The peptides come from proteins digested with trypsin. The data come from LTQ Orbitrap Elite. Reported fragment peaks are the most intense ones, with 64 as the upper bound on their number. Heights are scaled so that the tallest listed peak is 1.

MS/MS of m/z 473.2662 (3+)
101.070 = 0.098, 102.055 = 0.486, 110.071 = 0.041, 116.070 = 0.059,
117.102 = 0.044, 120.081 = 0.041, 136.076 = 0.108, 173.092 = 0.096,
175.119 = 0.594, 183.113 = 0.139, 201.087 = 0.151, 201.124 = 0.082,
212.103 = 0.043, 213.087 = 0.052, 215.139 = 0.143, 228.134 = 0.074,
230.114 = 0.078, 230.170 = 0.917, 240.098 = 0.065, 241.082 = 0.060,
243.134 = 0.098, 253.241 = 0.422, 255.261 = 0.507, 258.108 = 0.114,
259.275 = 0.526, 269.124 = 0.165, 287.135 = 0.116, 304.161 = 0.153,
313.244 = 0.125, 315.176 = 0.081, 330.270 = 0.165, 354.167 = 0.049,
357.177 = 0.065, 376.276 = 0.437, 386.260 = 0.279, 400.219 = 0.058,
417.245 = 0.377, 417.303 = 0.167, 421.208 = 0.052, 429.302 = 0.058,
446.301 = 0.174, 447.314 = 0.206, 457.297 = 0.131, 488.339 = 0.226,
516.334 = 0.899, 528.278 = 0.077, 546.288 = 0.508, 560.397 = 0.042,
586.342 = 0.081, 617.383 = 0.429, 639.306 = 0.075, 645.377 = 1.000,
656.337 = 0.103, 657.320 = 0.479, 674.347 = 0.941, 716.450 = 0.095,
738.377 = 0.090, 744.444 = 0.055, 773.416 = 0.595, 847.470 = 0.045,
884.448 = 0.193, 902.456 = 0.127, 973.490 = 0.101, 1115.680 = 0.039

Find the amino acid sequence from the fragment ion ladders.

For the precursor at m/z 473.2662 in charge state 3+, the neutral mass is 1416.777 Da.

y series | from C-terminus | start H2O + H+ (19.018):
y1 175.119: +156.101 = R
y2 304.161: +129.042 = E
y3 417.245: +113.084 = L/I
y4 546.288: +129.043 = E
y5 674.347: +128.059 = Q
y6 773.416: +99.069 = V
y7 902.456: +129.040 = E
y8 973.490: +71.034 = A
The gap from the last y ion to the whole peptide (MH+) is 444.29, which corresponds to tentatively K(+229.16) + S, order unknown

b series, N-terminal end first, starting from the mass of a proton (1.007):
b ion 516.334: +515.327 = residues left unassigned
b ion 645.377: +129.043 = E
b ion 744.444: +99.067 = V

Reading, N- to C-terminus: [444.29]AEVQELER (unresolved stretches are given as masses). Read L as L or I.

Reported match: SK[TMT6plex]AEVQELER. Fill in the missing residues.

SK[TMT6plex] accounts for the 444.29 gap (calc. 444.290).
Whole peptide: calculated 1416.778 Da, measured 1416.777.

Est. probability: 0.99
Explained peaks: b4 645.38, y5 674.35, tag ion 230.17, b3 516.33, y6 773.42, y1 175.12, y4 546.29, Imm-E 102.06, y5-NH3 657.32, a4 617.38, y3 417.25, a3 488.34, y7-H2O 884.45, a2 417.30, y2 304.16, AE internal 201.09, EL-CO internal 215.14, y7 902.46, y2-NH3 287.14, QE internal 258.11, y5-H2O 656.34, y8 973.49, EL internal 243.13, Imm-Q 101.07, AE-CO internal 173.09, a5 716.45, QE-CO internal 230.11, y4-H2O 528.28, VQ internal 228.13, QE-H2O internal 240.10, EVQ internal 357.18, K[TMT6plex]A internal 429.30, y3-NH3 400.22, b5 744.44